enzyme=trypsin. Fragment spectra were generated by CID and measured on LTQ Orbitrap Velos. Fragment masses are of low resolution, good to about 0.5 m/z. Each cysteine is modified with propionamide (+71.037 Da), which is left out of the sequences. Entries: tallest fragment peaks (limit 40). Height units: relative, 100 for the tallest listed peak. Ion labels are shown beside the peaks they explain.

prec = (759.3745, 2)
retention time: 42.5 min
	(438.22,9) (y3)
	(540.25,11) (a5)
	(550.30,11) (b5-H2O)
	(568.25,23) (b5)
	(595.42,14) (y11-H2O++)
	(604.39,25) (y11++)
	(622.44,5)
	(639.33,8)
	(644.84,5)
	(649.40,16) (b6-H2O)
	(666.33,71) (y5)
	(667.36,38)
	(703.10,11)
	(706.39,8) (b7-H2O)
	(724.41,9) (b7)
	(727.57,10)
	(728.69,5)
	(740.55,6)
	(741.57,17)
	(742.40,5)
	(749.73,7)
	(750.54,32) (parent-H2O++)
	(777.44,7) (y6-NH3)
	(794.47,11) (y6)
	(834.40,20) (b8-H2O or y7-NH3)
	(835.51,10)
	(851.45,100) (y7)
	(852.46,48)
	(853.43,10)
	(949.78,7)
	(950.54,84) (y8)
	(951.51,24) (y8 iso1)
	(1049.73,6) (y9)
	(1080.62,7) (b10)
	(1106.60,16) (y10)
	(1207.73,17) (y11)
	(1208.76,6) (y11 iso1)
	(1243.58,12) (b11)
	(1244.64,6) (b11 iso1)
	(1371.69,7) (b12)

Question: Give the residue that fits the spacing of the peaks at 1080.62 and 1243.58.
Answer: gap=162.96; residue=tyrosine (Y); residue mass=163.06

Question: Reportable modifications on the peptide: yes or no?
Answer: No, none to report.

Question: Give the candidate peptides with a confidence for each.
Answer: FYTGVVGQPMYQK [high, 99%]

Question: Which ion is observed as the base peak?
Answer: m/z 851.45 represents y7, namely the last 7 residues (GQPMYQK), charge 1+.